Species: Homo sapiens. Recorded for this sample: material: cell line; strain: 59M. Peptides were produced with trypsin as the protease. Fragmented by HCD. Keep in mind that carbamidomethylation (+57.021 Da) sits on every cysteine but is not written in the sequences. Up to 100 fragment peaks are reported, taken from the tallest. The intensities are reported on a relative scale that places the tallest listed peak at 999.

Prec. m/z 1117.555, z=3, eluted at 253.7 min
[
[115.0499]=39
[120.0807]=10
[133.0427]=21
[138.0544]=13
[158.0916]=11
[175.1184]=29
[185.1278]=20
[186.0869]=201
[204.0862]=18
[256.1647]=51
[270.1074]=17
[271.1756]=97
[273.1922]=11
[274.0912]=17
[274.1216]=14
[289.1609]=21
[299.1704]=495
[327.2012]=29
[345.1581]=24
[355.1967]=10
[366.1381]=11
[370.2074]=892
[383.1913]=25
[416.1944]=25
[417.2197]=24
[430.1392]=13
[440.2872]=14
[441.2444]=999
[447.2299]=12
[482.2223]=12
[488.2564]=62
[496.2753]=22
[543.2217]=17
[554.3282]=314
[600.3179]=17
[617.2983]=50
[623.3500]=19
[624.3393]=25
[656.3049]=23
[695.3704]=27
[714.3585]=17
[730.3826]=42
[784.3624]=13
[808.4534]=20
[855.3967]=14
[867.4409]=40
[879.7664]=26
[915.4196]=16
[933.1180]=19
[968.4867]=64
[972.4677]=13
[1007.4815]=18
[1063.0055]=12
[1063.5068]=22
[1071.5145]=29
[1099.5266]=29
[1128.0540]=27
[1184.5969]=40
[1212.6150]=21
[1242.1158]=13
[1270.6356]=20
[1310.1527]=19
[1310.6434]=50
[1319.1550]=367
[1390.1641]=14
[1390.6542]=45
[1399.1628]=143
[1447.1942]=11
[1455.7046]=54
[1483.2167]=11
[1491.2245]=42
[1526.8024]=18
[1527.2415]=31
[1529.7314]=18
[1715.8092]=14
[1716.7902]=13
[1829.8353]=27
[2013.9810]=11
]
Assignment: [Carbamyl]-AALAALCPGDLIQAINGESTELMTHLEAQNR
Confidence in the match: 99%
Other candidates: none
Chemical formula: C140H232N42O49S2 | Matched intensity: 91% | From protein: PDZ and LIM domain protein 4 (PDLIM4, P50479) | Residues: 38-68 | Measured neutral mass: 3349.643 Da | Order not shown by the fragments: P8-G9, A14-I15, G17-E18, S19-E21
Annotation: 175.12 (y_1), 289.16 (y_2), 417.22 (y_3), 488.26 (y_4), 617.30 (y_5), 730.38 (y_6), 867.44 (y_7), 968.49 (y_8), 1099.53 (y_9), 1212.62 (y_10), 1529.73 (y_13), 1715.81 (y_15), 1829.84 (y_16), 915.42 (y_16^2+), 1007.48 (y_18^2+), 1071.51 (y_19^2+), 1128.05 (y_20^2+), 1184.60 (y_21^2+), 1242.12 (y_22^2+), 1319.16 (y_24^2+), 1399.16 (y_25^2+), 1455.70 (y_26^2+), 1491.22 (y_27^2+), 115.05 (b_1), 186.09 (b_2), 299.17 (b_3), 370.21 (b_4), 441.24 (b_5), 554.33 (b_6), 714.36 (b_7), 1063.01 (y_19-17^2+), 1310.15 (y_24-18^2+), 1310.64 (y_24-17^2+), 1390.16 (y_25-18^2+), 1390.65 (y_25-17^2+), 1447.19 (y_26-17^2+), 158.09 (a_2), 271.18 (a_3), 185.13 (AL internal), 256.16 (ALA internal), 270.11 (PGD internal), 274.12 (LC internal), 327.20 (ALAA internal), 345.16 (ALC internal), 383.19 (PGDL internal), 416.19 (AALC internal), 430.14 (CPGD internal), 496.28 (PGDLI internal), 133.04 (imm C(cam)), 1063.51 (y_19-17^2+ isotope)